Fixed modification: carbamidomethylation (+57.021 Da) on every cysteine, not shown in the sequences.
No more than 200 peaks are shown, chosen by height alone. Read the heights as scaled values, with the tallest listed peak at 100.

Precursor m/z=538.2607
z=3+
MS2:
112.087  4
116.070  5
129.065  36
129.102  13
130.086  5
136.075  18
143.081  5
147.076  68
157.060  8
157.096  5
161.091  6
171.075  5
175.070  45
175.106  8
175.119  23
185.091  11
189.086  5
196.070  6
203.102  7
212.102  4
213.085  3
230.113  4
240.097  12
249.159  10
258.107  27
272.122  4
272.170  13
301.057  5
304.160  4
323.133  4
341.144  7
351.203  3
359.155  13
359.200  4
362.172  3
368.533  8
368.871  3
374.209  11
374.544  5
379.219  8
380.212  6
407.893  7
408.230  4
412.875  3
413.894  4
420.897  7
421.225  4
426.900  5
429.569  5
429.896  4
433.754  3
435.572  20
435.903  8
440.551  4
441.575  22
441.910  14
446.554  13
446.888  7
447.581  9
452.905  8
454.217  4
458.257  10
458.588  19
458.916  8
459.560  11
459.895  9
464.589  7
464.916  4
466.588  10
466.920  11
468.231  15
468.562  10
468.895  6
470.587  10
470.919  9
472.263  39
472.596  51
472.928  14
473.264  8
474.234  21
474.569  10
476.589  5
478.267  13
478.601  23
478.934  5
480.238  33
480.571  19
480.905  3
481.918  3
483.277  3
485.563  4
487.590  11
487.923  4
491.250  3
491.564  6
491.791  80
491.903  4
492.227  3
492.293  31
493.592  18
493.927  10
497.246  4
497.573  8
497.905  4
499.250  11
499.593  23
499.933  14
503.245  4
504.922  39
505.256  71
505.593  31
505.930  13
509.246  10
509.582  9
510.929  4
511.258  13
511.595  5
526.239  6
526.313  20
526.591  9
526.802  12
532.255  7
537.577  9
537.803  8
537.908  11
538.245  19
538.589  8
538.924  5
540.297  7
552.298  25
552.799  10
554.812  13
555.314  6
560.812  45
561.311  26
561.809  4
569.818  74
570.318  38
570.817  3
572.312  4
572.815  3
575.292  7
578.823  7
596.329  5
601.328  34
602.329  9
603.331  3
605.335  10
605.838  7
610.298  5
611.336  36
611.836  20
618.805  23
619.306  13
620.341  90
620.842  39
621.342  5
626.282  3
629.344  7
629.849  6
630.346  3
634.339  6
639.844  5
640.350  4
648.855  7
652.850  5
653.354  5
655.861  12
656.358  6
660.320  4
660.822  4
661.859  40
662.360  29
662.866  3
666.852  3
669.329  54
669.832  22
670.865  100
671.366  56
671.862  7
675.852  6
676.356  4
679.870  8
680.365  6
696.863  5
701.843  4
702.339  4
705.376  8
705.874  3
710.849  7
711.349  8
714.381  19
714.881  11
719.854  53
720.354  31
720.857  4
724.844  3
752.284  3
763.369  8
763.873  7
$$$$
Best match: SSTTSS(ph)PKRPSLER 0.99
PTMs: phosphorylation on S6; Elemental formula: C62H110N21O27P; Share of listed intensity explained: 35%; Bonds covered: 10 of 13; Species: Mus musculus; Measured neutral mass: 1611.760 Da
Peak annotations: 620.341: y11-H3PO4++, 491.791: y8++, 569.818: y10-H3PO4++, 147.076: a2, 669.329: y11++, 175.070: b2, 620.842: y11-H3PO4++ iso1, 570.318: y10-H3PO4++ iso1, 601.328: y5, 480.238: y12+++, 492.293: y8++ iso1, 258.107: b3-H2O, 618.805: y10++, 175.119: y1, 669.832: y11++ iso1, 714.381: y13-H3PO4++, 480.571: y12+++ iso1, 359.155: b4-H2O, 619.306: y10++ iso1, 446.554: y11+++, 185.091: PS internal, 714.881: y13-H3PO4++ iso1, 509.246: y13+++, 509.582: y13+++ iso1, 602.329: y5 iso1, 157.060: b2-H2O, 379.219: y6++, 763.369: y13++, 175.106: TT-CO internal, 575.292: y9++, 446.888: y11+++ iso1, 763.873: y13++ iso1, 203.102: TT internal, 532.255: precursor-H2O+++, 161.091: ST-CO internal, 621.342: y11-H3PO4++ iso2, 157.096: PS-CO internal, 171.075: ST-H2O internal, 189.086: ST internal, 610.298: y10-NH3++, 304.160: y2, 112.087: imm. R-NH3, 660.822: y11-NH3++, 660.320: y11-H2O++, 480.905: y12+++ iso2, 483.277: y8-NH3++, 570.817: y10-H3PO4++ iso2, 603.331: y5 iso2

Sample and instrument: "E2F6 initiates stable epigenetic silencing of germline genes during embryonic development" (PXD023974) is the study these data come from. Organism(s): Mus musculus. Recorded for this sample: strain: E14TG2a embryonic stem cells; material: nuclear extract; genotype: 3xHA-E2F6 expressing; treatment: anti-HA immunoprecipitation. Data acquired on Q Exactive Plus.